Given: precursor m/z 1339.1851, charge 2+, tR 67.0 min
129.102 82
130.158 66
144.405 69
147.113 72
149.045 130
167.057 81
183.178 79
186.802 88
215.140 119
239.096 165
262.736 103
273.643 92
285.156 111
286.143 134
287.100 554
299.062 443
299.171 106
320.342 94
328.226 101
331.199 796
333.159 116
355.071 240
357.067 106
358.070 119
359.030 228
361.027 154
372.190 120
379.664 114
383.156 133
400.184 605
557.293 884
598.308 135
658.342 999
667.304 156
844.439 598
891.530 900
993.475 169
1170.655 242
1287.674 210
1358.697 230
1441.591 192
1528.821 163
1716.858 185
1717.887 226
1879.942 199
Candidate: DNGIIGDIYSTGLAMQALSVTPEPSK (strong, 90%)
Modified residues: none
Calculated mass: 2676.3316 Da
Matched intensity: 57%
Protein match: Cobalamin binding intrinsic factor (CBLIF, P27352)
Organism: Homo sapiens
Order not fixed by the main ion series: D1-G3, I5-I8, S10-T11, G12-L13, M15-L18, S19-V20, P22-E23, P24-S25
Ions assigned: y1 at 147.11, y3 at 331.20, y5 at 557.29, y6 at 658.34, y8 at 844.44, y12 at 1287.67, y13 at 1358.70, y15 at 1528.82, y17 at 1716.86, y18 at 1879.94, b3 at 287.10, b4 at 400.18, y1-18 at 129.10, b4-17 at 383.16, b7-18 at 667.30, a4 at 372.19, int. NGI at 285.16, int. IGD at 286.14

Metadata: Organism(s): Homo sapiens. The proteins were cleaved with trypsin. Precursors were fragmented using HCD.